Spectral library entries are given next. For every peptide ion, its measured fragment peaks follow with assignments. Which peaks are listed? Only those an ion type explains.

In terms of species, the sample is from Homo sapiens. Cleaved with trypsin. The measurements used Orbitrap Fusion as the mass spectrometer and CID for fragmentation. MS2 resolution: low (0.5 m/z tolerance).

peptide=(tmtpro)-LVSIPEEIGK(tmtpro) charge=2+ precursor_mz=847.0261
418.32 18 b1
451.37 15 y1
508.35 19 y2
517.40 17 b2
586.46 7 b3-H2O
604.40 20 b3
621.50 9 y3
689.50 10 a4
699.49 28 b4-H2O
700.42 7 b4-H2O 13C
717.53 50 b4
718.40 8 b4 13C
750.49 10 y4
838.19 17 p-H2O²⁺
943.75 6 b6
976.62 100 y6
977.58 26 y6 13C
1089.74 7 y7
1176.75 23 y8
1185.77 9 b8
1275.84 18 y9
Match probability: 99%